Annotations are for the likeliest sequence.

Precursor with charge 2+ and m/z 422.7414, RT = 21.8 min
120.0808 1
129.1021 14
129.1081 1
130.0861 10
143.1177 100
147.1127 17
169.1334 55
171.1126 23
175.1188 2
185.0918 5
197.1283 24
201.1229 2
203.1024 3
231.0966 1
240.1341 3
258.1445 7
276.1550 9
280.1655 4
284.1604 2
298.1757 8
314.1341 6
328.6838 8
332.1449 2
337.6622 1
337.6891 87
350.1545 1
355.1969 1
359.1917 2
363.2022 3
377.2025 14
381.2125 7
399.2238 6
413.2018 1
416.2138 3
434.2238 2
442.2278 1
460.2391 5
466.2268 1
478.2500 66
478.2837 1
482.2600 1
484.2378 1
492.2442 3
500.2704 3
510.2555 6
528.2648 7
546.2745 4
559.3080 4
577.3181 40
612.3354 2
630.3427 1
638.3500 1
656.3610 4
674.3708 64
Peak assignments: y1 +K (147.1127), y2 +E (276.1550), y3 +T (377.2025), y4 +T (478.2500), y5 +V (577.3181), y6 +P (674.3708), y6++ (337.6891), b2 +AV (171.1126), y1-H2O (129.1021), y1-NH3 (130.0861), y2-H2O (258.1445), y3-H2O (359.1917), y4-H2O (460.2391), y5-H2O (559.3080), y6-H2O (656.3610), y6-H2O++ (328.6838), a2 (143.1177), int. VP-CO (169.1334), int. TT-H2O (185.0918), int. VP (197.1283), int. VT (201.1229), int. TT (203.1024), int. TE (231.0966), int. PVT-H2O (280.1655), int. PVT (298.1757), int. TTE-H2O (314.1341), int. TTE (332.1449), int. PVTT (399.2238), int. PVTTE (528.2648)
Proposed peptide: AVPVTTEK (near certain, 99%)
Modified residues: none; Formula: C37H65N9O13; Monoisotopic mass: 843.4702 Da; Share of listed intensity explained: 92%; Cleavages seen: 6 of 7; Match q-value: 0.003; Protein's organism: Marchantia polymorpha; Measured neutral mass: 843.468 Da; Peptide ends: one end was not made by the enzyme; Stretches of unproven order: A1-V2

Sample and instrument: Source organism: Marchantia polymorpha. Digestion: trypsin. Setup: Orbitrap Exploris 480, HCD.